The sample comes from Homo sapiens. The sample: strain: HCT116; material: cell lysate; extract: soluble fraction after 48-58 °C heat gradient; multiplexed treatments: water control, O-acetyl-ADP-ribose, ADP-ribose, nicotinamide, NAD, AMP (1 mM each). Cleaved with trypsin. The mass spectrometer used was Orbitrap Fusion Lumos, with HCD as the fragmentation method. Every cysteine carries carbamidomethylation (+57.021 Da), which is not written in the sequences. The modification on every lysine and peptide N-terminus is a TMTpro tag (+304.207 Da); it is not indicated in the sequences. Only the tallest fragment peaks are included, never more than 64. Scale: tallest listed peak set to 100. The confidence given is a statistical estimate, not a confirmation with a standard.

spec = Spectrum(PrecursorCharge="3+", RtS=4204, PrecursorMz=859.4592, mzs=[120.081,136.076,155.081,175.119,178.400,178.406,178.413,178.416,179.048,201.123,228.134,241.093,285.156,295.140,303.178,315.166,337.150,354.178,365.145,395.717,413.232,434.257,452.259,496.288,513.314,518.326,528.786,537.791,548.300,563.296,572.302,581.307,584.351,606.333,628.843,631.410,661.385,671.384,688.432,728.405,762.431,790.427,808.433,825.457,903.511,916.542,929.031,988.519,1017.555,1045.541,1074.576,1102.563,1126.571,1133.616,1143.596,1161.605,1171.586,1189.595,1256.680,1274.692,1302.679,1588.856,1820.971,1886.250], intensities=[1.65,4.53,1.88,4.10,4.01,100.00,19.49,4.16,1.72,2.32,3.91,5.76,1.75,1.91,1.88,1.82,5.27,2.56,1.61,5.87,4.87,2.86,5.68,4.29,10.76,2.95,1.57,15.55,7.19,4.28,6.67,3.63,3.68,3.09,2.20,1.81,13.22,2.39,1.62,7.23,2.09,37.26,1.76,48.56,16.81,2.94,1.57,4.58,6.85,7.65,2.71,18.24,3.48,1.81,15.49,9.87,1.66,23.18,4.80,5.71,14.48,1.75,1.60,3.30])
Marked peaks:
825.457  y8
790.427  b4
1189.595  y12
1102.563  y11
903.511  b5
1143.596  b8-18
1302.679  y13
661.385  b3
513.314  y4
1161.605  b8
1045.541  y10
728.405  y7
548.300  b2
1017.555  b6
1274.692  b9
413.232  y8^2+
1256.680  b9-18
988.519  y9
136.076  imm. Y
496.288  y4-17
175.119  y1
228.134  NL internal
584.351  y5
434.257  b1
1074.576  b7
671.384  y6
201.123  SI internal
762.431  a4
303.178  y2
155.081  PG internal
315.166  LSGG internal
1133.616  a8
808.433  y8-17
285.156  LNG internal
1588.856  b13
1171.586  y12-18
365.145  SGGY internal
Ranked matches: {"ENLELNGSILSGGYPGSAPLQR": "near certain"}
Mods: only the fixed ones; Chemical formula: C106[13C]7H183N29[15N]2O37; Calculated mass: 2575.3567 Da; Error: -0.3 ppm; Intensity explained: 59%; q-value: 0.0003; Source protein: Protein regulator of cytokinesis 1 (PRC1, O43663); Protein's organism: Homo sapiens; Neutral mass: 2575.356 Da